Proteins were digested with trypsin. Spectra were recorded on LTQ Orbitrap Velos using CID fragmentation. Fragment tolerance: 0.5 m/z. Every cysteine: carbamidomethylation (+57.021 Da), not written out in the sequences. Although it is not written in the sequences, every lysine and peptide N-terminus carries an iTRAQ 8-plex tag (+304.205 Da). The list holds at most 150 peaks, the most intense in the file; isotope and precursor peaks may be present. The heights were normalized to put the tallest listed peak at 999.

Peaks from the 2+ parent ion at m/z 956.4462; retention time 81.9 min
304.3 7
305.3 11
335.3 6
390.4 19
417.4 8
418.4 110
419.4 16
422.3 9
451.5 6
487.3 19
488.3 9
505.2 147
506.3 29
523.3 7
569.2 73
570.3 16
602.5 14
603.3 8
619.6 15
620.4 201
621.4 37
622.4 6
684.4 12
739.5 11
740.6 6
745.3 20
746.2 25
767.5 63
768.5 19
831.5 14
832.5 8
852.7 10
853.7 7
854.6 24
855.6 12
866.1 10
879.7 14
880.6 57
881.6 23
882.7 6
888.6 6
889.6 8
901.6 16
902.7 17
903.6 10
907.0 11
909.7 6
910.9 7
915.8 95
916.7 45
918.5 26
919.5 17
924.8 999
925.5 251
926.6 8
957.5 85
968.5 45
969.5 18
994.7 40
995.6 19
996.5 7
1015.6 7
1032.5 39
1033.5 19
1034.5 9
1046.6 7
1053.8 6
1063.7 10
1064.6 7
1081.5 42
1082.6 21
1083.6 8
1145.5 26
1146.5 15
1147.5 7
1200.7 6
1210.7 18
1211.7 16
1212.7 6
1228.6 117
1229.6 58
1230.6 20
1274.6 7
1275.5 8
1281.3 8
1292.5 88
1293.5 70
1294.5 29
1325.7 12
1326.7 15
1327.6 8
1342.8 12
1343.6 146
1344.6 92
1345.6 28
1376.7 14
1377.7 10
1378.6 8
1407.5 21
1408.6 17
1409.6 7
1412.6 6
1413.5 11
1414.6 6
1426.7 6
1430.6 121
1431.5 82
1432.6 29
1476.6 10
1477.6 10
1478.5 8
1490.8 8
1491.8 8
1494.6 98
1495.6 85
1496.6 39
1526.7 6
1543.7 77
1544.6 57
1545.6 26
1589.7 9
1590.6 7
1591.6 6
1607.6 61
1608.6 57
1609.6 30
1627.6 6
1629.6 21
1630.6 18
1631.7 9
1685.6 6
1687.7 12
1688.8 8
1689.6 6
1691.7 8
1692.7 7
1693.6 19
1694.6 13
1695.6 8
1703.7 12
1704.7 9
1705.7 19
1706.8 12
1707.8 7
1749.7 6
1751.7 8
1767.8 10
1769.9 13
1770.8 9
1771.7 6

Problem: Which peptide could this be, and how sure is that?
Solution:
#1 ISDFLNSFDM[+15.9949]SCR (secure)

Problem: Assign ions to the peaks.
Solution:
m/z 569.2: y4
m/z 918.5: y7
m/z 1032.5: y8
m/z 1145.5: y9
m/z 1292.5: y10
m/z 1407.5: y11
m/z 1494.6: y12
m/z 418.4: b1
m/z 505.2: b2
m/z 620.4: b3
m/z 767.5: b4
m/z 880.6: b5
m/z 994.7: b6
m/z 1081.5: b7
m/z 1228.6: b8
m/z 1343.6: b9
m/z 419.4: b1+i
m/z 506.3: b2+i
m/z 570.3: y4+i
m/z 621.4: b3+i
m/z 768.5: b4+i
m/z 881.6: b5+i
m/z 919.5: y7+i
m/z 995.6: b6+i
m/z 1033.5: y8+i
m/z 1082.6: b7+i
m/z 1146.5: y9+i
m/z 1229.6: b8+i
m/z 1293.5: y10+i
m/z 1344.6: b9+i
m/z 1408.6: y11+i
m/z 1495.6: y12+i

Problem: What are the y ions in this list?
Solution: y4, y7, y8, y9, y10, y11 and y12.

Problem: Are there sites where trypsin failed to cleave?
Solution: The peptide contains none.

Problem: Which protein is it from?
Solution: Protein BRICK1 (Brk1, A6IBT1, Rattus norvegicus), residues 32 to 44.